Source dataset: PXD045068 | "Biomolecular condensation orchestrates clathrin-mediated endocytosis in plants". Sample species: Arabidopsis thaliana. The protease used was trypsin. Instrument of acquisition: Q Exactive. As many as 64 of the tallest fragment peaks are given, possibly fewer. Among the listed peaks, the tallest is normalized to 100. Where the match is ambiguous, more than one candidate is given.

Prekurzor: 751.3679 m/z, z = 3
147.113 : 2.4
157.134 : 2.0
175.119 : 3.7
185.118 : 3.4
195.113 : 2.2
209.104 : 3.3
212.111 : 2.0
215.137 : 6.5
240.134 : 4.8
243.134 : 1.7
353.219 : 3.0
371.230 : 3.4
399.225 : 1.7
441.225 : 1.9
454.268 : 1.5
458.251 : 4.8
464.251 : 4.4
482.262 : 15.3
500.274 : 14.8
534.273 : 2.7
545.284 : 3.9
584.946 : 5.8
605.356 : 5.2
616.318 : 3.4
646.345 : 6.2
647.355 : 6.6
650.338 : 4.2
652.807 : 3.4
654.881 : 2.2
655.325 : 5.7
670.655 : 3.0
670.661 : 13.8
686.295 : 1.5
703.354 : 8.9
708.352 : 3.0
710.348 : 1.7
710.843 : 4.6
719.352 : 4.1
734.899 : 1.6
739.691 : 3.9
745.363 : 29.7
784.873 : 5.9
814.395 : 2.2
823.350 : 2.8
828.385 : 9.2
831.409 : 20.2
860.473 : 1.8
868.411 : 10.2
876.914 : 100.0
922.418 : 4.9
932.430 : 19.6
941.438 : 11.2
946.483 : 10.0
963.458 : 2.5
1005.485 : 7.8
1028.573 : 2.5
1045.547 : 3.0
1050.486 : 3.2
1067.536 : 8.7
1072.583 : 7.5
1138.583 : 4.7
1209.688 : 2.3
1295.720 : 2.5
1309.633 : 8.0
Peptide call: ELKEPSMQGNAHVQSASPWR - very strong, 99%
Modifications: none | Monoisotopic mass: 2251.0804 Da | Matched intensity: 77% | Bonds covered: 16 of 19
Fragment annotation: 175.119: y1, 209.104: AH internal, 215.137: a2, 243.134: b2, 353.219: b3-H2O, 371.230: b3, 441.225: y3-NH3, 458.251: y3, 482.262: b4-H2O, 500.274: b4, 534.273: y9++, 545.284: y4, 616.318: y5, 652.807: b12-H2O++, 655.325: y12++, 670.661: y18+++, 703.354: y6, 708.352: y19+++, 710.348: y13-H2O++, 710.843: y13-NH3++, 719.352: y13++, 745.363: precursor-H2O+++, 784.873: y14++, 814.395: y7-NH3, 828.385: y15++, 831.409: y7, 868.411: y16-NH3++, 876.914: y16++, 932.430: y17-H2O++, 941.438: y17++, 1005.485: y18++, 1067.536: y9, 1138.583: y10, 1309.633: y12